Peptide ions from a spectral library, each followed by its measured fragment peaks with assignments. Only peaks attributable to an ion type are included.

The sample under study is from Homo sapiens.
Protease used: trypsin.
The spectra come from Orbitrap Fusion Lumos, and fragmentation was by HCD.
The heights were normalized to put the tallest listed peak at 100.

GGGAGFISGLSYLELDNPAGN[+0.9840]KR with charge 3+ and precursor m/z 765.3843
158.092=30.0 <y1-NH3>
172.071=15.4 <b3>
175.119=17.8 <y1>
186.087=19.1 <internal GGA>
226.118=14.0 <internal PAG>
303.214=29.8 <y2>
333.156=28.1 <internal GAGF>
419.203=23.3 <a6>
429.189=13.2 <b6-H2O>
447.197=14.9 <b6>
643.352=23.2 <y6>
757.396=32.2 <y7>
759.712=15.8 <precursor-NH3^3>
824.420=30.8 <y15^2>
867.935=100.0 <y16^2>
872.420=23.6 <y8>
924.477=69.9 <y17^2>
985.501=23.8 <y9>
998.011=17.4 <y18^2>
1026.521=51.8 <y19^2>
1090.552=24.9 <y21^2>
1114.544=33.6 <y10>
1227.626=16.4 <y11>
1477.720=13.8 <y13>
Confidence: fairly high

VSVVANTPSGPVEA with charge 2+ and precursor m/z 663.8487
155.082=9.0 <internal GP>
159.113=5.9 <a2>
169.134=13.6 <internal PV-CO>
187.108=13.0 <b2>
197.129=7.9 <internal PV>
201.087=100.0 <y2-H2O>
216.098=5.2 <internal NT>
219.098=16.7 <y2>
242.114=4.5 <internal PSG>
254.150=7.8 <internal GPV>
268.166=54.2 <b3-H2O>
285.156=6.8 <internal VAN>
286.176=28.3 <b3>
287.135=7.7 <internal ANT>
326.171=10.8 <internal PVE>
341.182=5.5 <internal SGPV>
357.214=14.3 <internal SVVA>
357.250=11.1 <a4>
383.193=9.7 <internal GPVE>
385.245=14.2 <b4>
386.204=5.9 <internal VANT>
415.219=16.1 <y4>
438.235=22.4 <internal PSGPV>
438.271=7.1 <b5-H2O>
456.282=7.1 <b5>
472.241=12.2 <y5>
552.315=5.8 <b6-H2O>
553.300=6.7 <b6-NH3>
567.278=29.3 <internal PSGPVE>
570.325=9.7 <b6>
638.315=7.2 <y7-H2O>
653.362=7.8 <b7-H2O>
654.348=11.7 <b7-NH3>
656.325=80.4 <y7>
671.372=19.5 <b7>
739.363=5.5 <y8-H2O>
757.373=34.7 <y8>
853.405=6.2 <y9-H2O>
894.468=14.9 <b10-H2O>
895.458=14.4 <b10-NH3>
912.478=14.6 <b10>
1090.589=5.8 <b12-H2O>
1091.579=8.8 <b12-NH3>
1108.599=5.2 <b12>
Confidence: high